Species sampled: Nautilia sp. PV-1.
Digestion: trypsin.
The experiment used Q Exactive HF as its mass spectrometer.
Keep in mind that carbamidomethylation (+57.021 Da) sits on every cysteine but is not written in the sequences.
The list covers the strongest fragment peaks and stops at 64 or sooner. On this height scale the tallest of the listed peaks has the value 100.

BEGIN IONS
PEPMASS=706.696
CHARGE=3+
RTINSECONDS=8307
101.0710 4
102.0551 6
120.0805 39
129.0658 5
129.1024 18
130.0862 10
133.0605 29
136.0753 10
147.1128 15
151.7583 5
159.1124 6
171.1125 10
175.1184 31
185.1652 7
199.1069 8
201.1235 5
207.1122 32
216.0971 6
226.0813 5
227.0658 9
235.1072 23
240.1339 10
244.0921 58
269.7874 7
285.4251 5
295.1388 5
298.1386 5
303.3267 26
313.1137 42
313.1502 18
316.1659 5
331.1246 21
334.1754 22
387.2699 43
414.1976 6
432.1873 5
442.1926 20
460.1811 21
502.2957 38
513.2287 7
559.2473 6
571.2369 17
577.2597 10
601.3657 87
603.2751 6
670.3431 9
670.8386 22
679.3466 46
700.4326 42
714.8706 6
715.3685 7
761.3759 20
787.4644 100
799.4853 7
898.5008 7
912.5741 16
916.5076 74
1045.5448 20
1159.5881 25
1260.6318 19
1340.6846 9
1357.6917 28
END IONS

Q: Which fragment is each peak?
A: {"y1+ +R": 175.1184, "y3+ +LV": 387.2699, "y4+ +D": 502.2957, "y5+ +V": 601.3657, "y6+ +V": 700.4326, "y7+ +S": 787.4644, "y8+ +E": 916.5076, "y9+ +E": 1045.5448, "y10+ +N": 1159.5881, "y11+ +T": 1260.6318, "y12+ +P": 1357.6917, "y12++": 679.3466, "y13++ +A": 714.8706, "b2+ +DQ": 244.0921, "b3+ +S": 331.1246, "b5+ +FV": 577.2597, "b7+ +LA": 761.3759, "y8-H2O+": 898.5008, "y12-H2O++": 670.3431, "y12-NH3++": 670.8386, "b2-H2O+": 226.0813, "b2-NH3+": 227.0658, "b3-H2O+": 313.1137, "b4-H2O+": 460.1811, "b5-H2O+": 559.2473, "a2+": 216.0971, "internal PT-CO": 171.1125, "internal PT": 199.1069, "internal SF-CO": 207.1122, "internal SF": 235.1072, "internal PTN-H2O": 295.1388, "internal PTN": 313.1502, "internal SFV-H2O": 316.1659, "internal SFV": 334.1754, "internal PTNE": 442.1926, "internal PTNEE": 571.2369, "imm. Q": 101.0710, "imm. E": 102.0551, "imm. F": 120.0805, "y13++ 13C": 715.3685}

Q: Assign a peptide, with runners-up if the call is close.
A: {"DQSFVLAPTNEESVVDLVR": "firm, 99%"}

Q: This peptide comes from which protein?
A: Proline--tRNA ligase (proS, B9LA07, Nautilia profundicola), residues 101 to 119.

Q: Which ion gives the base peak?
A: The ion y7+ accounts for m/z 787.4644: the last 7 residues (SVVDLVR), charge 1+.

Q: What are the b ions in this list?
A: b2, b3, b5 and b7.